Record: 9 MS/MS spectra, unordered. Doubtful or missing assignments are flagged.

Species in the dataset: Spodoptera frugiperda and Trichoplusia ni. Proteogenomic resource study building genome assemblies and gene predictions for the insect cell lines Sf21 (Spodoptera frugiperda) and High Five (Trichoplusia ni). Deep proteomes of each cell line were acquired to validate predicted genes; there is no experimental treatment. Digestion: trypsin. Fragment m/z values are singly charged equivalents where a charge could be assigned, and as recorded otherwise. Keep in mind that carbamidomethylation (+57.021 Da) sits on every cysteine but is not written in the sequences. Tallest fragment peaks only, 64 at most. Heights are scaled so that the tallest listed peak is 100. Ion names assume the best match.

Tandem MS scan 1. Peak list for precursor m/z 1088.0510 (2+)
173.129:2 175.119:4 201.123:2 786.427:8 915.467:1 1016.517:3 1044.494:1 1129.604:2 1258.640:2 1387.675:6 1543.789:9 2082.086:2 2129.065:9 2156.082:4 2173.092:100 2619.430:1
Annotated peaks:
y1 +R 175.119
y7 786.427
y9 +TE 1016.517
y10 +I 1129.604
y13 +REE 1543.789
b2 +TV 201.123
b10 1044.494
b12 +IT 1258.640
b13 +E 1387.675
a2 173.129
parent 2173.092
Interpretation: TVVSAGDREEITEPAVCALR at M+2 (confidence 90%)

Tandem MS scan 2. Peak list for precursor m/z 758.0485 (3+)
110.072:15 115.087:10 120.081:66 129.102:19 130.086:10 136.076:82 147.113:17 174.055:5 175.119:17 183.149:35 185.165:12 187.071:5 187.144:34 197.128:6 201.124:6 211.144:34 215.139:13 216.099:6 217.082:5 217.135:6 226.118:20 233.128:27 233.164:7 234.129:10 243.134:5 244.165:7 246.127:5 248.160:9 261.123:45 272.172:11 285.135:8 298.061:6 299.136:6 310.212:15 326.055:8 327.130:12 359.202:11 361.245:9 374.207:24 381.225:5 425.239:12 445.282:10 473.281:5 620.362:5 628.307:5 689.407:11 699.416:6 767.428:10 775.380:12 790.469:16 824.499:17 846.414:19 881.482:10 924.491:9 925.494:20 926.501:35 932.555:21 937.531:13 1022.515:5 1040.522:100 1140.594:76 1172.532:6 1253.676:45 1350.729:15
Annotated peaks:
y1 +K 147.113
y2 +T 248.160
y3 +L 361.245
y7 790.469
y8 +F 937.531
b2 +TL 215.139
b5 +EFH 628.307
b6 +F 775.380
b7 +A 846.414
b10 +PND 1172.532
y1-H2O 129.102
y1-NH3 130.086
b2-H2O 197.128
a2 187.144
int PND 327.130
imm(H) 110.072
imm(F) 120.081
imm(Y) 136.076
Interpretation: TLEFHFAPNDYFTNTILTK (confidence 99%)
Error: +1.1 ppm
Termini: one end was not made by the enzyme

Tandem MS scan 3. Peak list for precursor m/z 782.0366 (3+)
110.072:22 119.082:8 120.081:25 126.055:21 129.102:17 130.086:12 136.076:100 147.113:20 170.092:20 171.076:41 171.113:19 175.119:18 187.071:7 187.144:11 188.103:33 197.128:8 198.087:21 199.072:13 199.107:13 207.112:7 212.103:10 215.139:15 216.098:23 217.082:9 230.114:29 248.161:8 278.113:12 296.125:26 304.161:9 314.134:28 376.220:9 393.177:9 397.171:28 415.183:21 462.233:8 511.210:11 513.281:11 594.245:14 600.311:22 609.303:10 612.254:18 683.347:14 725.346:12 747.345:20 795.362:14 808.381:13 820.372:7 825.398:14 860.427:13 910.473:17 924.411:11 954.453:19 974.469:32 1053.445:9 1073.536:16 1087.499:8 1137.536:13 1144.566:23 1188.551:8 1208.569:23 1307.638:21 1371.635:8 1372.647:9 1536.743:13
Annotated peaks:
y1 +K 147.113
y2 +T 248.161
y3 +Q 376.220
y4 +H 513.281
y5 +S 600.311
y6 +M[Oxidation] 747.345
y7 +L 860.427
y8 +N 974.469
y9 +Y 1137.536
y10 +A 1208.569
y11 +Y 1371.635
b2 +QS 216.098
y1-H2O 129.102
y1-NH3 130.086
y6-CH4SO 683.347
y8-CH4SO 910.473
y9-CH4SO 1073.536
y11-CH4SO 1307.638
y13-CH4SO 1536.743
b2-H2O 198.087
b2-NH3 199.072
b3-NH3 296.125
b4-NH3 397.171
b5-H2O 511.210
b7-H2O 725.346
b9-H2O 954.453
b11-H2O 1188.551
a2 188.103
int PT-CO 171.113
int TI-CO 187.144
int TI-H2O 197.128
int PT 199.107
int TQ-H2O 212.103
int TI 215.139
int TD 217.082
int TQ 230.114
int YN 278.113
int PTD 314.134
int TQY 393.177
int PTDT 415.183
int AYNL 462.233
imm(H) 110.072
imm(Y) 136.076
y11 M+1 1372.647
Interpretation: QSPTDTITQYAYNLM[Oxidation]SHQTK at M+1 (confidence 99%)

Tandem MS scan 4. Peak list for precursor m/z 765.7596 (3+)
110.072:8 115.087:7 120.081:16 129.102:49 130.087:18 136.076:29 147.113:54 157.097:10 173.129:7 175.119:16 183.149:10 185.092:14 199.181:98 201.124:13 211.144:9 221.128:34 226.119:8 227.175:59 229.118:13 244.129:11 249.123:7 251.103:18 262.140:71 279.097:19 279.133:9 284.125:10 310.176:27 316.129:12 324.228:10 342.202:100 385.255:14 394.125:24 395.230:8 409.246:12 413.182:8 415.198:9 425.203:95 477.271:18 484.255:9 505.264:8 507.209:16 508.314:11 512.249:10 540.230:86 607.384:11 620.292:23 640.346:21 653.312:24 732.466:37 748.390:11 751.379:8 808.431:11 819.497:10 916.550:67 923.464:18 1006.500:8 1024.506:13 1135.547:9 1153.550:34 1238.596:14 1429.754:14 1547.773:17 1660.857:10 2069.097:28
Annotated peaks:
y1 +K 147.113
y2 +Y 310.176
y3 +V 409.246
y6 +PLL 732.466
y7 +S 819.497
y8 +P 916.550
y13 1429.754
y18 2069.097
b2 +LL 227.175
b3 +P 324.228
b15 1660.857
y1-H2O 129.102
y1-NH3 130.087
a2 199.181
int PAD 284.125
int PSPL 395.230
int PPW[Dioxidation] 413.182
int PW[Dioxidation]V 415.198
int PSPLL 508.314
int PPW[Dioxidation]V 512.249
int PSPLLV 607.384
int PPW[Dioxidation]VK 640.346
imm(Y) 136.076
Interpretation: LLPPW[Dioxidation]VKPADTEPSPLLVYK (confidence 85%)
Error: +0.3 ppm

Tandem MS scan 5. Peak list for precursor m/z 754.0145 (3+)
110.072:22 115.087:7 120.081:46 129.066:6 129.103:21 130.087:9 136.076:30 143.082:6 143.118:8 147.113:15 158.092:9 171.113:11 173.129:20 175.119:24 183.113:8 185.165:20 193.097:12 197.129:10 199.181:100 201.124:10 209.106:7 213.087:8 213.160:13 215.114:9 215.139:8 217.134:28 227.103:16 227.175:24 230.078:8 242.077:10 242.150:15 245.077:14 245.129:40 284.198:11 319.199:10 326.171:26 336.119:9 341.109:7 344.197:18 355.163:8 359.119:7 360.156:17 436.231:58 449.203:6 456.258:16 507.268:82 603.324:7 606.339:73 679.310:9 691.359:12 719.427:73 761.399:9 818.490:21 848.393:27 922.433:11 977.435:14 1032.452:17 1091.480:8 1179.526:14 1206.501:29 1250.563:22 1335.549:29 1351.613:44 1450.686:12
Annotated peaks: no assignments
Interpretation: unknown

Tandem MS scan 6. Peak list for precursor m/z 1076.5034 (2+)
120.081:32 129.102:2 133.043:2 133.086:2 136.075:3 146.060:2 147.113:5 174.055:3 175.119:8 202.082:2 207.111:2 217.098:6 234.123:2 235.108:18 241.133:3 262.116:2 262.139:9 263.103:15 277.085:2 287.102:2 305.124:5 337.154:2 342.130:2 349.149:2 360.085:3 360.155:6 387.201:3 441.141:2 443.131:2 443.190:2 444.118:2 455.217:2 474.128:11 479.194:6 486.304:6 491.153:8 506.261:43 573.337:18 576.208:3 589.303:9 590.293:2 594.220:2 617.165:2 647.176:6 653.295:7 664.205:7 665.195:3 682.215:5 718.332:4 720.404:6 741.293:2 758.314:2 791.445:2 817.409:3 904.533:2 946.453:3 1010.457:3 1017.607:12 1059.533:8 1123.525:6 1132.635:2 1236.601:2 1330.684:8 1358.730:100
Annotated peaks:
y1 +K 147.113
y2 +D 262.139
y4 +PF 506.261
y5 +M[Oxidation] 653.295
y8 +EVE 1010.457
y9 +I 1123.525
b2 +N[Deamidated]F 263.103
b6 758.314
y1-H2O 129.102
y7-CH4SO 817.409
y8-CH4SO 946.453
y9-CH4SO 1059.533
y12-CH4SO 1330.684
b4-H2O 479.194
b5-NH3 594.220
b6-NH3 741.293
a2 235.108
int FSN 349.149
int PFD 360.155
imm(F) 120.081
Interpretation: N[Deamidated]FFSNFGTIIEVEM[Oxidation]PFDK (confidence 95%)
Error: +2.4 ppm

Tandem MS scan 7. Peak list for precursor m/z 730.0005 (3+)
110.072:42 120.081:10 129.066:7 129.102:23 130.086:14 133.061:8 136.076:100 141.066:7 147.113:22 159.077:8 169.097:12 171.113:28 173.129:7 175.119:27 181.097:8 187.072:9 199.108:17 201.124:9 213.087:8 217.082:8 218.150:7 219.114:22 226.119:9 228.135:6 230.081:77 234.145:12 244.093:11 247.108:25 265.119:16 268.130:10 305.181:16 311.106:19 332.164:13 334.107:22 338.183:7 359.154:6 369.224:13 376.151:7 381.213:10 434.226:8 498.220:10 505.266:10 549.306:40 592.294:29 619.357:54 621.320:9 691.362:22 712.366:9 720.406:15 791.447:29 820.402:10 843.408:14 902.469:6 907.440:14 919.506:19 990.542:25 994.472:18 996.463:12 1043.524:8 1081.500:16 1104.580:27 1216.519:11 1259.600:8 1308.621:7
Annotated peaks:
y1 +R 175.119
y2 +Y 338.183
y5 +PAI 619.357
y6 +T 720.406
y7 +A 791.447
y8 +Q 919.506
y9 +A 990.542
y10 +N 1104.580
y11++ +H 621.320
b2 +YM[Oxidation] 311.106
y8-NH3 902.469
b2-CH4SO 247.108
b3-CH4SO 376.151
imm(H) 110.072
imm(F) 120.081
imm(Y) 136.076
Interpretation: YM[Oxidation]EFETEHNAQATPAIYR at M+1 (confidence 99%)

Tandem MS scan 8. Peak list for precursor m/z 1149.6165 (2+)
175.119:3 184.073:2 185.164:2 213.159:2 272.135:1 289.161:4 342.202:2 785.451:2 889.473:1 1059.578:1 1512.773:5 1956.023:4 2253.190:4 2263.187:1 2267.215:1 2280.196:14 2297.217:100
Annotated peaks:
y1 +R 175.119
y2 +N 289.161
y8 889.473
y10 +GI 1059.578
y14 1512.773
y18 1956.023
b2 +VI 213.159
b3 +E 342.202
b7 785.451
y2-NH3 272.135
a2 185.164
parent 2297.217
Interpretation: VIELSSRPNNQGIGILTSENR at M+1 (confidence 90%)

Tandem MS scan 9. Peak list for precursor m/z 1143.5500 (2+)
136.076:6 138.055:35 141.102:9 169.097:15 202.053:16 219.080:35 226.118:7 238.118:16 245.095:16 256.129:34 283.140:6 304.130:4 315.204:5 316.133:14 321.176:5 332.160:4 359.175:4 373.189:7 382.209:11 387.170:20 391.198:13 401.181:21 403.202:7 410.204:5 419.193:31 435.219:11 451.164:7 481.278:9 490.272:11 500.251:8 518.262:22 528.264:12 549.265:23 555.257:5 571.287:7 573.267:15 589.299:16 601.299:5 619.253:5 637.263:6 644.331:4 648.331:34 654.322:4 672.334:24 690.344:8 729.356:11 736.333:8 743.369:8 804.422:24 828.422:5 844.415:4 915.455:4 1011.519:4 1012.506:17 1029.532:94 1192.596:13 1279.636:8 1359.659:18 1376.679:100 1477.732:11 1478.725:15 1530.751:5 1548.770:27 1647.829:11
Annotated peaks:
y3 +SSK 321.176
y4 +N 435.219
y5 +N 549.265
y6 +V 648.331
y8 +GV 804.422
y10 +PQ 1029.532
y11 +Y 1192.596
y12 +S 1279.636
y13 +P 1376.679
y14 +T 1477.732
y15 +A 1548.770
y16 +V 1647.829
b2 +AM[Oxidation] 219.080
b3 +P 316.133
b4 +A 387.170
b6 +SY 637.263
b7 +V 736.333
y9-NH3 915.455
y10-H2O 1011.519
y10-NH3 1012.506
y13-NH3 1359.659
y15-H2O 1530.751
b5-CH4SO 410.204
b6-CH4SO 573.267
b6-H2O 619.253
b7-CH4SO 672.334
b8-CH4SO 743.369
b9-CH4SO 844.415
a4 359.175
int PA-CO 141.102
int PA 169.097
int PQ 226.118
int PAS-H2O 238.118
int M[Oxidation]P 245.095
int PAS 256.129
int PQG 283.140
int PQGV 382.209
int PASY 419.193
int PQGVV 481.278
int PASYV 518.262
int PASYVA 589.299
imm(Y) 136.076
y14 M+1 1478.725
Interpretation: AM[Oxidation]PASYVATPSYPQGVVNNSSK at M+2 (confidence 99%)